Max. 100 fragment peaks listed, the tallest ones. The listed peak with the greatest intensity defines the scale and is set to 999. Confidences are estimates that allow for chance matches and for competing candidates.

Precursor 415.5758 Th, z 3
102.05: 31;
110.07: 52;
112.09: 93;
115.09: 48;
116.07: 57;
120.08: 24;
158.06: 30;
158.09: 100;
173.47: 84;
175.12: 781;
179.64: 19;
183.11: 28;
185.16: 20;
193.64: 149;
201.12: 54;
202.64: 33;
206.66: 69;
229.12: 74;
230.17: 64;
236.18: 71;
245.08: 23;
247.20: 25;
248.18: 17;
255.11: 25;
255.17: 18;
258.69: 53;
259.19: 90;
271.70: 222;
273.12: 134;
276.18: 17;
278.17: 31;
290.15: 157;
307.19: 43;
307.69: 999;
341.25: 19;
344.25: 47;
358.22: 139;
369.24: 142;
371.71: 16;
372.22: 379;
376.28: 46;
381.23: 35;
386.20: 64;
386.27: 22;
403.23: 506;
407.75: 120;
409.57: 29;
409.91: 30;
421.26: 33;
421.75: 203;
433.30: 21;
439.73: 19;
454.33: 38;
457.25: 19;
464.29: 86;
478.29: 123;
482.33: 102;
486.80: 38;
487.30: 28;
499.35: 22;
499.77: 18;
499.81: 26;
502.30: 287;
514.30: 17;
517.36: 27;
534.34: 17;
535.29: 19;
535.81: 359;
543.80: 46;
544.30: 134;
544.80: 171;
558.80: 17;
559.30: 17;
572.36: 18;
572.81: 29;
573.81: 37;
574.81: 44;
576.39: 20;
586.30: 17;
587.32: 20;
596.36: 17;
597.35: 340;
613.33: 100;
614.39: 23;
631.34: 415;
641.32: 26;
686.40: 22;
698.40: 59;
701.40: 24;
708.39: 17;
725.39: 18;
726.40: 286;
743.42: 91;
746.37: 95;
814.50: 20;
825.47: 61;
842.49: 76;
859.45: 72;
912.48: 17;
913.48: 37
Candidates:
1. (tmt)-RLDEVLDR, 99%
Modifications: a TMT 6/10/11-plex tag on the N-terminus | Molecular formula: C50[13C]4H94N15[15N]O17 | Monoisotopic mass: 1243.7087 Da | Precursor mass error: -2.5 ppm | Intensity explained: 69% | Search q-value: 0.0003 | Protein's organism: Chaetomium thermophilum
Ions assigned:
m/z 175.12: y1
m/z 290.15: y2
m/z 403.23: y3
m/z 502.30: y4
m/z 631.34: y5
m/z 746.37: y6
m/z 859.45: y7
m/z 386.27: b1
m/z 193.64: b1++
m/z 499.35: b2
m/z 307.69: b3++
m/z 743.42: b4
m/z 372.22: b4++
m/z 842.49: b5
m/z 421.75: b5++
m/z 478.29: b6++
m/z 535.81: b7++
m/z 158.09: y1-NH3
m/z 273.12: y2-NH3
m/z 386.20: y3-NH3
m/z 613.33: y5-H2O
m/z 482.33: b2-NH3
m/z 597.35: b3-NH3
m/z 726.40: b4-NH3
m/z 825.47: b5-NH3
m/z 814.50: a5
m/z 409.57: precursor-H2O+++
m/z 201.12: int(LD-CO)
m/z 229.12: int(LD)
m/z 245.08: int(DE)
m/z 102.05: immonium E
m/z 112.09: immonium R-NH3
m/z 230.17: intact tag
m/z 409.91: precursor-H2O+++ iso1

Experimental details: Sample: Thermochaetoides thermophila. Sample details: strain: CGMCC 3.17990; material: mycelium; medium: CCM medium; time: 3 days growth; temperature: 30, 50 and 55 °C mixed in one TMT set; fraction: 13. Protein cleavage by trypsin. Spectra were recorded on Q Exactive Plus using HCD fragmentation.